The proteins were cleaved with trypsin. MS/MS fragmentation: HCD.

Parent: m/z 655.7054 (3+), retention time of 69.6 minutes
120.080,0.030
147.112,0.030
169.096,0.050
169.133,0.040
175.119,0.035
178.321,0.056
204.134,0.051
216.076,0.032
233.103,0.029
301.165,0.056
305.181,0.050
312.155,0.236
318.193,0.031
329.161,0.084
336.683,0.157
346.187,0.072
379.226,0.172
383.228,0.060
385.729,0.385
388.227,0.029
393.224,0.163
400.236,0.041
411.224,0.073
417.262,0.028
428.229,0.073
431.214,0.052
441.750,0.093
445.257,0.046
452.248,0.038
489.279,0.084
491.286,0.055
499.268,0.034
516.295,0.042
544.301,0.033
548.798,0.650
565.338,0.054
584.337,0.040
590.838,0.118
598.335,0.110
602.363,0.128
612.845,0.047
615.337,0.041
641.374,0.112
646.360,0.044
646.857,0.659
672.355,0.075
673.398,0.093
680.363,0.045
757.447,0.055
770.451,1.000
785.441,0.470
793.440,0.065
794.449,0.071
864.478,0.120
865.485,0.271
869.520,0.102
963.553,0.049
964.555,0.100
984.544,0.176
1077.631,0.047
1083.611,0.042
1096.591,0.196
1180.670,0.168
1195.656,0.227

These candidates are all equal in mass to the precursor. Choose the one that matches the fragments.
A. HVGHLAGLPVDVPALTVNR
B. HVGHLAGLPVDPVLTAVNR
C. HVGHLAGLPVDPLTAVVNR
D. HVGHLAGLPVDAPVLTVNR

Choice A, HVGHLAGLPVDVPALTVNR.

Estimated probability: 99%
Marked peaks: 175.119 y1; 388.227 y3; 489.279 y4; 602.363 y5; 673.398 y6; 770.451 y7; 385.729 y7^2+; 869.520 y8; 984.544 y9; 1083.611 y10; 1180.670 y11; 590.838 y11^2+; 431.214 b4; 544.301 b5; 615.337 b6; 672.355 b7; 336.683 b7^2+; 785.441 b8; 393.224 b8^2+; 441.750 b9^2+; 491.286 b10^2+; 1096.591 b11; 548.798 b11^2+; 1195.656 b12; 598.335 b12^2+; 646.857 b13^2+; 864.478 b9-18; 963.553 b10-18; 757.447 a8; 169.096 int(PA); 312.155 int(PVD); 383.228 int(PALT); 411.224 int(PVDV)